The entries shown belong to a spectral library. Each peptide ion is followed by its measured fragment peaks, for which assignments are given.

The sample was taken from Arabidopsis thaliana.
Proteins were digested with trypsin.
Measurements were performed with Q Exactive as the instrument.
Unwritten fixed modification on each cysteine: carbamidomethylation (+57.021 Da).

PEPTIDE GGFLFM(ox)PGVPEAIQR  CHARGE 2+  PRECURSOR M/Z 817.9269
120.082 23 Imm-F
157.134 4 internal AI-CO
159.093 3
175.120 5 y1+
185.129 9 internal AI
214.088 6
217.098 2
262.120 19 b3+
295.113 5 internal FM(ox)
303.181 2 y2+
314.172 11 internal EAI
343.142 4
347.210 6 a4+
364.170 2
375.204 5 b4+
427.260 2
458.240 5
476.237 2
487.300 7 y4+
522.257 5
528.227 2
605.311 13 b6-CH4SO+
641.311 2
713.400 41 y6+
785.929 11 parent-CH4SO++
812.469 5 y7+
823.355 5
858.447 4
869.483 7 y8+
936.446 2
949.502 2 y9-NH3+
966.543 100 y9+
1017.515 2
1049.584 13 y10-CH4SO+
1096.465 8
1113.585 9 y10+
1115.567 2
1196.652 10 y11-CH4SO+
1209.553 6
1260.636 6 y11+
Est. probability: 99%